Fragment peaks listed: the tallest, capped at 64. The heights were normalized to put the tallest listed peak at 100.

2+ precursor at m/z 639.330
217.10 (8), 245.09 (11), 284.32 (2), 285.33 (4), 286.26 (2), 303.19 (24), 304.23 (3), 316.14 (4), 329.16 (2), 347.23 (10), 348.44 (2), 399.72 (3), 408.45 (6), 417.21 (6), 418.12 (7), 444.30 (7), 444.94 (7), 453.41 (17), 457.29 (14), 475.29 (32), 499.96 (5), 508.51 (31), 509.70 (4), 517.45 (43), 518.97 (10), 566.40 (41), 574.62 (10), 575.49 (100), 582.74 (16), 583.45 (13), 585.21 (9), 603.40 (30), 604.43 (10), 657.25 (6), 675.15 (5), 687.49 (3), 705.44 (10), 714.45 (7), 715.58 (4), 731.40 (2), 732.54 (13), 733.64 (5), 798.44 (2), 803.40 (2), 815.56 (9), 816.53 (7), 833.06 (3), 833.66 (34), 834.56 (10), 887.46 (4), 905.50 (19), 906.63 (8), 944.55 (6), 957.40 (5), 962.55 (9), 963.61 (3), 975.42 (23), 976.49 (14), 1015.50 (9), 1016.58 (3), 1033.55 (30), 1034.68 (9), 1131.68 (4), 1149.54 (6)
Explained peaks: 217.10 a2; 245.09 b2; 303.19 y2; 316.14 b3; 418.12 y3; 457.29 y4-H2O; 475.29 y4; 508.51 y9-H2O++; 517.45 y9++; 566.40 b10++; 582.74 y10++; 603.40 y5; 604.43 y5 isotope; 657.25 b6-H2O; 714.45 y6-H2O; 715.58 y6-H2O isotope; 732.54 y6; 733.64 y6 isotope; 803.40 b7; 815.56 y7-H2O; 833.66 y7; 834.56 y7 isotope; 944.55 y8-H2O; 957.40 b9-H2O; 962.55 y8; 963.61 y8 isotope; 975.42 b9; 976.49 b9 isotope; 1015.50 y9-H2O; 1033.55 y9; 1034.68 y9 isotope; 1131.68 b10
Putative peptide: LMAETEKGDRK (99%)
Intensity explained: 61% | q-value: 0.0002 | Source protein: DNA topoisomerase 4 subunit A (parC, Q45066) | Location: 758-768 | Species: Bacillus subtilis | Precursor neutral mass: 1276.645 Da | Order not fixed by the main ion series: none

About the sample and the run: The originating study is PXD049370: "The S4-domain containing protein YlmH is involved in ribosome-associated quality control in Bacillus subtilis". Taxon: Bacillus subtilis subsp. subtilis str. 168. Sample details: strain: 168; material: cells; medium: LB; extract: anti-FLAG affinity pull-down, in-gel tryptic digest. The protease here was trypsin. Run on Q Exactive Plus. Fragments were measured at unit resolution, so match them within 0.5 m/z.